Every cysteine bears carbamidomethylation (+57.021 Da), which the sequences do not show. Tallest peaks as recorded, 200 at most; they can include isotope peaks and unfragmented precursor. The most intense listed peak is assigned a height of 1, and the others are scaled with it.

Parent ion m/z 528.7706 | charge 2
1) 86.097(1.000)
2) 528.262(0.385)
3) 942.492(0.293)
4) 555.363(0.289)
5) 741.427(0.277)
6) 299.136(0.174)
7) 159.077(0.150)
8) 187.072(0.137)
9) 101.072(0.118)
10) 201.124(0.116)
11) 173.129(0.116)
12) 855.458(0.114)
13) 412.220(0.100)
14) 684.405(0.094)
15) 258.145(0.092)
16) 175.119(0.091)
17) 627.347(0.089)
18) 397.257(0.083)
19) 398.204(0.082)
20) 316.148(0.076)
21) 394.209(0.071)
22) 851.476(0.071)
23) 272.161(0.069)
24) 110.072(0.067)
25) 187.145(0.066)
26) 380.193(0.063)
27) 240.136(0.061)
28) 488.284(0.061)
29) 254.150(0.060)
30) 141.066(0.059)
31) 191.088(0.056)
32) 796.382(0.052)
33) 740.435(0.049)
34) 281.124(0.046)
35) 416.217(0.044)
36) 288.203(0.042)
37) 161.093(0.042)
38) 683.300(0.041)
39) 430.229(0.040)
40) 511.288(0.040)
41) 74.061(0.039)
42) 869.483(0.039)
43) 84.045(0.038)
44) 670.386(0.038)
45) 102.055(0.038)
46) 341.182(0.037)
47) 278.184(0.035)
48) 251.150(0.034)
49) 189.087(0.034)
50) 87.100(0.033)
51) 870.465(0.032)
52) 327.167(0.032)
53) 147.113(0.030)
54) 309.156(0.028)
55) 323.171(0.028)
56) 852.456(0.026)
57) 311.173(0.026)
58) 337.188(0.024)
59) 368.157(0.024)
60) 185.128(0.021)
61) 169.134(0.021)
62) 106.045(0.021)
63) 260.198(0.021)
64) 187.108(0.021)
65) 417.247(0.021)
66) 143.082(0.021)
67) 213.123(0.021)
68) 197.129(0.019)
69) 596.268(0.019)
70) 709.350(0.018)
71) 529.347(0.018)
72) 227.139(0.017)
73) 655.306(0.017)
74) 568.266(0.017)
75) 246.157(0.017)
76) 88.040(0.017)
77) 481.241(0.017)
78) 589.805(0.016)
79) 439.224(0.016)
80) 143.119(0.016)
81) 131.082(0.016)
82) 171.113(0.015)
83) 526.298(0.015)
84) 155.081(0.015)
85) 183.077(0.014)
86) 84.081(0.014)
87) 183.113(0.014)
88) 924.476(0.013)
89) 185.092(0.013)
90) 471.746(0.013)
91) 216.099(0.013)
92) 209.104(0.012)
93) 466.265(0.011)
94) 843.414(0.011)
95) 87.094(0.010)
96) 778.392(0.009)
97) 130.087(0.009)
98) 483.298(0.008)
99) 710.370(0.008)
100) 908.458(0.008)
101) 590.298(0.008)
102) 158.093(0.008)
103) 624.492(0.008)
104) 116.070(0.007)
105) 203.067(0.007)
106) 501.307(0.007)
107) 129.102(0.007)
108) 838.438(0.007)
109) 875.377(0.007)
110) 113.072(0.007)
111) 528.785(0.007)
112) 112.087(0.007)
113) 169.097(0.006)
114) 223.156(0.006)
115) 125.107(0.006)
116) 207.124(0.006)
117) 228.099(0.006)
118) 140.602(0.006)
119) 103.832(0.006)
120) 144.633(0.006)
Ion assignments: 84.045 [immonium E-H2O], 86.097 [immonium L/I], 87.100 [immonium L/I+i], 88.040 [immonium D], 102.055 [immonium E], 112.087 [immonium R-NH3], 158.093 [y1-NH3], 159.077 [a2], 175.119 [y1], 187.072 [b2], 246.157 [y2], 278.184 [y5²⁺], 555.363 [y5], 670.386 [y6], 741.427 [y7], 852.456 [y8-H2O], 870.465 [y8]
Peptide: GEEADPVLAR
Chance of being right: 99%
Modifications: none
Explained intensity: 35%
Bond coverage: 6 of 9
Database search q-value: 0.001
Protein match: Phosphoenolpyruvate carboxylase (ppc, A0ABY3Z4W4)
Location: 898-907
Organism: Streptomyces rimosus
Neutral mass: 1055.527 Da
Residues the ladder does not order: G1-E2, P6-L8

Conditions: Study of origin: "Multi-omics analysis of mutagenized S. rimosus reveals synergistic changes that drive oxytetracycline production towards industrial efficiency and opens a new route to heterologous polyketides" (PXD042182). In terms of species, the sample is from Streptomyces rimosus subsp. rimosus. The sample: material: cells. Protease: trypsin. Data acquired on Q Exactive HF. Fragments with a clear isotope pattern were recalculated as singly charged ions.